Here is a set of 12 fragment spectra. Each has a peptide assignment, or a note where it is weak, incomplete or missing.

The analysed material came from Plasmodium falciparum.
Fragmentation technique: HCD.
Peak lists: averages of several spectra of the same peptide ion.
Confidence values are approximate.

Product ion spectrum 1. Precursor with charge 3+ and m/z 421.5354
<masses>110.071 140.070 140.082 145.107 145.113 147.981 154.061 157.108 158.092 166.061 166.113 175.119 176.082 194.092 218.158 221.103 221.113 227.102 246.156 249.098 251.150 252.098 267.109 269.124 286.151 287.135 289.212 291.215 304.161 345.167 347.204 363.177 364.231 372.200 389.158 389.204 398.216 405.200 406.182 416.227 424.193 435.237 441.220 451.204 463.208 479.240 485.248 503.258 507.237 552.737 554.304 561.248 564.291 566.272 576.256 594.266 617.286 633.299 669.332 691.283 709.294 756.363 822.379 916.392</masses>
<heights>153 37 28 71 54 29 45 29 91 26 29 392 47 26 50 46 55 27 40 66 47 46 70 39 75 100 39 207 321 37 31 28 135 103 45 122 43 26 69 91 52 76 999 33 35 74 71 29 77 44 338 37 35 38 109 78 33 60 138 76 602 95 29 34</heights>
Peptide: [+144.1021]-TTC[+57.0215]SDIHER (99%)
Residues whose order the peaks leave open: none
Assignments:
175.119: y1
304.161: y2
441.220: y3
221.113: y3++
554.304: y4
669.332: y5
756.363: y6
916.392: y7
246.156: b1
347.204: b2
507.237: b3
594.266: b4
709.294: b5
822.379: b6
157.108: y1-H2O
158.092: y1-NH3
286.151: y2-H2O
287.135: y2-NH3
424.193: y3-NH3
576.256: b4-H2O
691.283: b5-H2O
479.240: a3
566.272: a4
249.098: internal HE-H2O
251.150: internal IH
267.109: internal HE
110.071: imm(H)
145.107: cleaved tag

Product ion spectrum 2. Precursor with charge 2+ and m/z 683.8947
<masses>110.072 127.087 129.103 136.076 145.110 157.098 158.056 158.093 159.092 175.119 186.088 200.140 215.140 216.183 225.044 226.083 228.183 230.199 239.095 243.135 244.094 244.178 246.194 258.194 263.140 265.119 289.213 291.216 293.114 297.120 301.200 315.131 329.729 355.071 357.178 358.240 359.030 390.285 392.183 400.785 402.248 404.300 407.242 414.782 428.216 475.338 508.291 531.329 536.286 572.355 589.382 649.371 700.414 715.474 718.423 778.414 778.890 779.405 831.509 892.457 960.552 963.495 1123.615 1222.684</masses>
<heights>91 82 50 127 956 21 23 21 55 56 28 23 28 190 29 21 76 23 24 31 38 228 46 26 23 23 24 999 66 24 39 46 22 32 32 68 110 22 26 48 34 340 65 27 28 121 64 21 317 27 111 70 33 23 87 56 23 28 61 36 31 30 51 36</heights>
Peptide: [+144.1021]-VYEIENAIK[+144.1021] (99%)
Residues whose order the peaks leave open: none
Assignments:
291.216: y1
404.300: y2
475.338: y3
589.382: y4
718.423: y5
831.509: y6
960.552: y7
1123.615: y8
244.178: b1
407.242: b2
536.286: b3
649.371: b4
778.414: b5
892.457: b6
963.495: b7
572.355: y4-NH3
700.414: y5-H2O
216.183: a1
508.291: a3
158.093: internal NA-CO
186.088: internal NA
215.140: internal EI-CO
226.083: internal EN-H2O
243.135: internal EI
244.094: internal EN
265.119: internal YE-CO
293.114: internal YE
297.120: internal ENA-H2O
315.131: internal ENA
357.178: internal IEN
428.216: internal IENA
136.076: imm(Y)
145.110: cleaved tag
779.405: b5 isotope

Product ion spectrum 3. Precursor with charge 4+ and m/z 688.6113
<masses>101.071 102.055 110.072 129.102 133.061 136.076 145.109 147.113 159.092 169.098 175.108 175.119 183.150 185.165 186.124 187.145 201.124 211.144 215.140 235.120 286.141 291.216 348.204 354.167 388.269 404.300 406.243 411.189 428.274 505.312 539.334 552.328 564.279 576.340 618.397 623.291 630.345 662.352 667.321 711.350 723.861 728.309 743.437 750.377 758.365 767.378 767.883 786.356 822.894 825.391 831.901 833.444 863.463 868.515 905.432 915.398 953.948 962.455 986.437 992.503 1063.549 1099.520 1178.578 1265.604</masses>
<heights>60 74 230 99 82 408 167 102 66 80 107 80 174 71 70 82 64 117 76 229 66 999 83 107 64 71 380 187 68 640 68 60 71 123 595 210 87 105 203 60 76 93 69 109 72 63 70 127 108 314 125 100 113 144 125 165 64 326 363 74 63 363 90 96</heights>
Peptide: [+144.1021]-YSNNYEAIPHISEFNPLIVDK[+144.1021] (99%)
Residues whose order the peaks leave open: Y1-N4, P9-H10, P16-L17
Assignments:
291.216: y1
406.243: y2
505.312: y3
618.397: y4
623.291: b4
786.356: b5
915.398: b6
986.437: b7
1099.520: b8
667.321: b10++
723.861: b11++
767.378: b12++
831.901: b13++
905.432: b14++
962.455: b15++
822.894: b13-H2O++
953.948: b15-NH3++
758.365: a5
183.150: internal IP-CO
201.124: internal IS
211.144: internal IP
235.120: internal PH
348.204: internal IPH
564.279: internal PHISE
711.350: internal PHISEF
102.055: imm(E)
110.072: imm(H)
136.076: imm(Y)
145.109: cleaved tag
767.883: b12++ isotope

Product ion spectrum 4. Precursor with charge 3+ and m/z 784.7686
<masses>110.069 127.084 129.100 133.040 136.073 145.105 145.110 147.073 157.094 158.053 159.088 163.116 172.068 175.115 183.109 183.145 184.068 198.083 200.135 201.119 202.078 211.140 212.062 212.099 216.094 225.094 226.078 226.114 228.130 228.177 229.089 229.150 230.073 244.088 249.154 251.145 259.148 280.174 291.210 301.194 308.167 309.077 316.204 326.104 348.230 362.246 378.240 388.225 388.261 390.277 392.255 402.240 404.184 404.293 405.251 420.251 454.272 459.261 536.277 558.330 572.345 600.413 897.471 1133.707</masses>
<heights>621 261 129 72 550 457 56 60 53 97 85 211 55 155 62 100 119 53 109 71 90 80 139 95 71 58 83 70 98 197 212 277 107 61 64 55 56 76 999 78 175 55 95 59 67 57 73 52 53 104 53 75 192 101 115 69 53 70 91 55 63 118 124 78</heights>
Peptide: [+144.1021]-YIDNNNNNITYIRPLVK[+144.1021] (90%)
Residues whose order the peaks leave open: I2-D3, N4-I9, T10-R13, P14-L15
Assignments:
291.210: y1
390.277: y2
600.413: y4
1133.707: y8
308.167: b1
536.277: b3
280.174: a1
136.073: imm(Y)
145.105: cleaved tag

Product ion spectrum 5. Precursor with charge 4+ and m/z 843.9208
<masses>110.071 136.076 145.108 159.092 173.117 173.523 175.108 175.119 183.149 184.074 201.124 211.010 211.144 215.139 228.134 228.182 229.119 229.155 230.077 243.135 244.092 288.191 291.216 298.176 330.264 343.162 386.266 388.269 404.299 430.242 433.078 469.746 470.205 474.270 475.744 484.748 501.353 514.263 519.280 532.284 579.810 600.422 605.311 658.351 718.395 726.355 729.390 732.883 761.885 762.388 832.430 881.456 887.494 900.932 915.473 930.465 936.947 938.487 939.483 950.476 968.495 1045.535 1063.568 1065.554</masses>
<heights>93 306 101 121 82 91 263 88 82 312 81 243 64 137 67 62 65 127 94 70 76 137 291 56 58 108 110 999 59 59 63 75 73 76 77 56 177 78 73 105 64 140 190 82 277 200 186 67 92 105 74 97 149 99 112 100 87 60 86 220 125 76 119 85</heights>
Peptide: [+144.1021]-VTEMLYSLLNC[+57.0215]SMNDTDEGINDIVLPK[+144.1021] (90%)
Residues whose order the peaks leave open: V1-E3, L8-I23
Assignments:
291.216: y1
388.269: y2
501.353: y3
600.422: y4
474.270: b3
605.311: b4
718.395: b5
881.456: b6
968.495: b7
950.476: b7-H2O
1063.568: b8-H2O
183.149: internal LP-CO
201.124: internal SL
211.144: internal LP
228.134: internal LN
229.119: internal DI
230.077: internal ND
343.162: internal IND
136.076: imm(Y)
145.108: cleaved tag

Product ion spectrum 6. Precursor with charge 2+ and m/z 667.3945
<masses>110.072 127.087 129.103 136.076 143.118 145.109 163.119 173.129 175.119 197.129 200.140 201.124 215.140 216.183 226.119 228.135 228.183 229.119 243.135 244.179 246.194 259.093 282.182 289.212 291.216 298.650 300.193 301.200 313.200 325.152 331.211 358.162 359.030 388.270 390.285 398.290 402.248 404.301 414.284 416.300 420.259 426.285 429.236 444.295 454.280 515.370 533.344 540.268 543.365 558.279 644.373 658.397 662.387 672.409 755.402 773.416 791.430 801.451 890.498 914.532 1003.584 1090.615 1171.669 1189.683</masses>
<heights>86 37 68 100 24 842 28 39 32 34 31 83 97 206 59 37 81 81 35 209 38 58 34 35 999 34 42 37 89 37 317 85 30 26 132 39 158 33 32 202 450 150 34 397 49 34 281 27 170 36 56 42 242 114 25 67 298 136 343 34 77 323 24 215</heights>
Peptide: [+144.1021]-VSIVEEIEK[+144.1021] (99%)
Residues whose order the peaks leave open: none
Assignments:
291.216: y1
420.259: y2
533.344: y3
662.387: y4
791.430: y5
890.498: y6
1003.584: y7
1090.615: y8
244.179: b1
331.211: b2
444.295: b3
543.365: b4
672.409: b5
801.451: b6
914.532: b7
402.248: y2-H2O
644.373: y4-H2O
773.416: y5-H2O
313.200: b2-H2O
426.285: b3-H2O
216.183: a1
416.300: a3
515.370: a4
658.397: p-H2O++
173.129: internal SI-CO
201.124: internal SI
215.140: internal EI-CO
229.119: internal VE
243.135: internal EI
259.093: internal EE
282.182: internal SIV-H2O
300.193: internal SIV
358.162: internal VEE
429.236: internal SIVE
145.109: cleaved tag

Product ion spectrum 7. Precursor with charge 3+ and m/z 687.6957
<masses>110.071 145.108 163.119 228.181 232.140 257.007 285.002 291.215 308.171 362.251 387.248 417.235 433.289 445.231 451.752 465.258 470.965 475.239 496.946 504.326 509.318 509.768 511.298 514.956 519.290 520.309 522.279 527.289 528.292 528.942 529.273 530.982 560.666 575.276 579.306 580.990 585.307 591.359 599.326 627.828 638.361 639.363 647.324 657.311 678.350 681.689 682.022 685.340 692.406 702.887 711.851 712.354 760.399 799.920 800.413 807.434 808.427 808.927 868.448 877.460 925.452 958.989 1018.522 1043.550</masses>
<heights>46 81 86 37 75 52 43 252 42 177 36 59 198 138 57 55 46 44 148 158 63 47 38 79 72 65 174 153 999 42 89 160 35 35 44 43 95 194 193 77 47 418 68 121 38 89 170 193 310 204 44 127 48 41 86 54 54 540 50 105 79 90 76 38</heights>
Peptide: [+144.1021]-YHPDK[+144.1021]NPNDTSAAAK[+144.1021] (99%)
Residues whose order the peaks leave open: P7-N8
Assignments:
291.215: y1
362.251: y2
433.289: y3
504.326: y4
591.359: y5
692.406: y6
807.434: y7
1018.522: y9
509.768: y9++
702.887: y11++
760.399: y12++
808.927: y13++
877.460: y14++
585.307: y14+++
308.171: b1
445.231: b2
657.311: b4
465.258: b5++
1043.550: b6
522.279: b6++
627.828: b8++
685.340: b9++
799.920: y13-H2O++
800.413: y13-NH3++
868.448: y14-H2O++
417.235: a2
681.689: p-H2O+++
682.022: p-NH3+++
387.248: internal K[+144.1021]N
599.326: internal PDK[+144.1021]N
110.071: imm(H)
145.108: cleaved tag
808.427: y7 isotope

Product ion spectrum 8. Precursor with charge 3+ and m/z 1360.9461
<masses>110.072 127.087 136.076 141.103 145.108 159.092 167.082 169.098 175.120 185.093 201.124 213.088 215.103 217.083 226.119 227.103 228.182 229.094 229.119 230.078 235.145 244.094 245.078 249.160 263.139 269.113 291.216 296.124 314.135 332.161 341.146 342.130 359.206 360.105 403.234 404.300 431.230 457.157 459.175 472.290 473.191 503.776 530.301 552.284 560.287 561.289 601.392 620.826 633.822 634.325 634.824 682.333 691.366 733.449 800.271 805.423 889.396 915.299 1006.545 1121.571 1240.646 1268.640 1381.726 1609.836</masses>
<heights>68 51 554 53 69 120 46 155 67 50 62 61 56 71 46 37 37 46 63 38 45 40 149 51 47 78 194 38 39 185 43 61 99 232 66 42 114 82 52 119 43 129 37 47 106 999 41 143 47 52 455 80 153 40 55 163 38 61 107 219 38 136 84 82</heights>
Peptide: [+144.1021]-TK[+144.1021]TGGTGDDFIIDWPDEDNNDDTPAYVVDEDLYS (60%)
Assignments:
269.113: y2
733.449: b5
1006.545: b8
503.776: b8++
1121.571: b9
561.289: b9++
1268.640: b10
634.824: b10++
1381.726: b11
691.366: b11++
1609.836: b13
805.423: b13++
601.392: b3-H2O
552.284: b9-H2O++
1240.646: a10
141.103: internal PA-CO
169.098: internal PA
185.093: internal PD-CO
201.124: internal ID-CO
213.088: internal PD
215.103: internal VD
217.083: internal DT
229.094: internal NN
229.119: internal ID
230.078: internal DN
235.145: internal YV-CO
245.078: internal DE
263.139: internal YV
296.124: internal DTP-H2O
314.135: internal DTP
332.161: internal PAY
342.130: internal PDE
360.105: internal DED
431.230: internal PAYV
457.157: internal PDED
459.175: internal VDED
473.191: internal DEDL
530.301: internal PAYVV
136.076: imm(Y)
159.092: imm(W)
145.108: cleaved tag

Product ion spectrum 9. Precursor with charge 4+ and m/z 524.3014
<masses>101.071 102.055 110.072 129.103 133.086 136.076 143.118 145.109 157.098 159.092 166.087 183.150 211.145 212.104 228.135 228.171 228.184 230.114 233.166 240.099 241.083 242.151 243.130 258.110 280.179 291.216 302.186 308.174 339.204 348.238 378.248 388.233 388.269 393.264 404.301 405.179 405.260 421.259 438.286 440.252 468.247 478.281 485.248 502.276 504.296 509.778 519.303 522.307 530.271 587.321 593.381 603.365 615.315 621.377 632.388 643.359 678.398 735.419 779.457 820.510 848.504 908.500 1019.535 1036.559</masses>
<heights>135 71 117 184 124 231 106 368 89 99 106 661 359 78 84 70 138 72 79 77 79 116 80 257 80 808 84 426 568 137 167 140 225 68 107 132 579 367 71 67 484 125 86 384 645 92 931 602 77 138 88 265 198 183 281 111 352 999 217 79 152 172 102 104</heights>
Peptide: [+144.1021]-YITVGGIPLQEFINNK[+144.1021] (99%)
Residues whose order the peaks leave open: P8-L9
Assignments:
291.216: y1
405.260: y2
519.303: y3
632.388: y4
779.457: y5
908.500: y6
1036.559: y7
308.174: b1
421.259: b2
522.307: b3
621.377: b4
678.398: b5
735.419: b6
848.504: b7
388.233: y2-NH3
502.276: y3-NH3
1019.535: y7-NH3
509.778: y7-H2O++
504.296: b3-H2O
603.365: b4-H2O
280.179: a1
393.264: a2
593.381: a4
820.510: a7
129.103: internal VG-CO
157.098: internal VG
183.150: internal IP-CO
211.145: internal IP
228.135: internal IN
230.114: internal QE-CO
240.099: internal QE-H2O
242.151: internal LQ
258.110: internal QE
339.204: internal PLQ
405.179: internal QEF
468.247: internal PLQE
615.315: internal PLQEF
101.071: imm(Q)
102.055: imm(E)
136.076: imm(Y)
145.109: cleaved tag

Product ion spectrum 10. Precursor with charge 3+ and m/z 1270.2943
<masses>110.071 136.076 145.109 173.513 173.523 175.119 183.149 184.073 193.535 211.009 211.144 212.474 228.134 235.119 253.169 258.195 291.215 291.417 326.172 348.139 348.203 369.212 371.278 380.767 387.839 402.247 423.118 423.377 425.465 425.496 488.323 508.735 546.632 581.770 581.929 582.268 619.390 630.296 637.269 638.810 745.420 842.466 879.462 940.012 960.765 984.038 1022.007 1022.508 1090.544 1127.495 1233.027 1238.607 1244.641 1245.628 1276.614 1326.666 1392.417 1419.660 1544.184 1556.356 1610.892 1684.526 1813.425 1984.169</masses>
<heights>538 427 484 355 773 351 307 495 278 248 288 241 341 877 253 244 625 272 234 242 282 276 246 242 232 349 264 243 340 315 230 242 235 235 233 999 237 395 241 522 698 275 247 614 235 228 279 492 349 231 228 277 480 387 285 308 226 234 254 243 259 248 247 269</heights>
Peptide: [+144.1021]-VTGPC[+57.0215]NENFIMFLVPHIYIDVDTEDTNIELR (60%)
Assignments:
175.119: y1
745.420: y6
1090.544: y9
1419.660: y12
1022.007: y17++
402.247: b3
1276.614: b10
110.071: imm(H)
136.076: imm(Y)
145.109: cleaved tag
1022.508: y17++ isotope

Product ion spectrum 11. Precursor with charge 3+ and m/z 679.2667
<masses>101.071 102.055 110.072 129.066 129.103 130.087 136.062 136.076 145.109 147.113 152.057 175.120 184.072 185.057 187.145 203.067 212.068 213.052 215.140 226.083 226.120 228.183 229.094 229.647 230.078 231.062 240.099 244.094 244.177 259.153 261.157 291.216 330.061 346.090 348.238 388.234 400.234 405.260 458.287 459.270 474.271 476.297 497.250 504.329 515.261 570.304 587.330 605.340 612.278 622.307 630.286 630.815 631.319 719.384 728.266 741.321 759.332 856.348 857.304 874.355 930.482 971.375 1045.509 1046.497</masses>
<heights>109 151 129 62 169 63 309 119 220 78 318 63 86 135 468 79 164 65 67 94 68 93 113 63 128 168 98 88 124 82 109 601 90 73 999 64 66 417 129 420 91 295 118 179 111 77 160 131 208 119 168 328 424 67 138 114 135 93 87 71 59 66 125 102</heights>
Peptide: [+144.1021]-VSS[+79.9663]DDEDDDDNEQGK[+144.1021] (60%); or [+144.1021]-VS[+79.9663]SDDEDDDDNEQGK[+144.1021] (40%)
These differ only in where the modification sits.
Assignments (top candidate):
291.216: y1
348.238: y2
476.297: y3
605.340: y4
719.384: y5
244.177: b1
728.266: b5
857.304: b6
458.287: y3-H2O
459.270: y3-NH3
587.330: y4-H2O
400.234: b3-H3PO4
515.261: b4-H3PO4
630.286: b5-H3PO4
759.332: b6-H3PO4
874.355: b7-H3PO4
346.090: internal DDD
101.071: imm(Q)
102.055: imm(E)
145.109: cleaved tag

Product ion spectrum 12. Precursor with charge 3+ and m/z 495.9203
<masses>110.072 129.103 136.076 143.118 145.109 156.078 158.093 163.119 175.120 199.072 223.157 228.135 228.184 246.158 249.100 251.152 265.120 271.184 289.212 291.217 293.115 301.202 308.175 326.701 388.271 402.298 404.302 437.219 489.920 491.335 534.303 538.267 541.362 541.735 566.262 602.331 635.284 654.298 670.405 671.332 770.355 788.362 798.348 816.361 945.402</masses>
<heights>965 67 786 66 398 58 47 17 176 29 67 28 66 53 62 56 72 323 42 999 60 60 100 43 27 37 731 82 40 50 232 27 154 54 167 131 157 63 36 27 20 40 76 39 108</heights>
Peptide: [+144.1021]-YEESYEHLK[+144.1021] (99%)
Residues whose order the peaks leave open: S4-Y5
Assignments:
291.217: y1
404.302: y2
541.362: y3
271.184: y3++
670.405: y4
308.175: b1
437.219: b2
566.262: b3
816.361: b5
945.402: b6
541.735: b7++
326.701: y4-H2O++
635.284: b4-H2O
798.348: b5-H2O
538.267: a3
788.362: a5
489.920: p-H2O+++
223.157: internal HL-CO
251.152: internal HL
265.120: internal YE-CO
293.115: internal YE
110.072: imm(H)
136.076: imm(Y)
145.109: cleaved tag